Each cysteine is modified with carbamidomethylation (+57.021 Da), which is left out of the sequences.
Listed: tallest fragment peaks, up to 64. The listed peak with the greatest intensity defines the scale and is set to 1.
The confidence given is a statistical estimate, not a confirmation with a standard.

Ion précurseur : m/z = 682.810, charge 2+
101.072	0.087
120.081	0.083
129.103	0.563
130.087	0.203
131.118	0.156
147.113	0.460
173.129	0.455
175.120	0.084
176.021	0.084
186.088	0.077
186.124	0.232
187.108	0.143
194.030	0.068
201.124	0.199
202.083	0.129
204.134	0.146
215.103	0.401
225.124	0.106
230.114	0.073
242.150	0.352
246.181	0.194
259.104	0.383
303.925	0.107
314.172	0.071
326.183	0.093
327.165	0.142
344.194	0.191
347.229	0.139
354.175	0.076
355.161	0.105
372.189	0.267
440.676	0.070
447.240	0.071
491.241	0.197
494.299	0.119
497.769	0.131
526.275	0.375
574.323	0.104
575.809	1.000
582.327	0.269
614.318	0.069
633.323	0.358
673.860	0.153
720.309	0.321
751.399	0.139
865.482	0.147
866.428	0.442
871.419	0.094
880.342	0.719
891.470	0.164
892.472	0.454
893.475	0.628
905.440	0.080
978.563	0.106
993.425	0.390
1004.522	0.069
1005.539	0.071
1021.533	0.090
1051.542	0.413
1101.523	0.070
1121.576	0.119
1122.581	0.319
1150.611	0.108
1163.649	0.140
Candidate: SNGLICGGN[Deamidated]GVCR
ID confidence: 95%
Chemical formula: C52H89N19O20S2; Monoisotopic mass: 1363.5973 Da; Intensity explained: 21%; Bond coverage: 7 of 12; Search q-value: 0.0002
Assigned peaks: 175.120: y1, 491.241: y4, 720.309: y7, 880.342: y8, 440.676: y8++, 993.425: y9, 202.083: b2, 259.104: b3, 372.189: b4, 354.175: b4-H2O, 355.161: b4-NH3, 344.194: a4

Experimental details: The sample analysed here came from Mus musculus. Conditions of this sample: genotype: wild type; health: healthy. The digesting enzyme was trypsin. Instrument used: Q Exactive HF-X. Fragmentation used: HCD.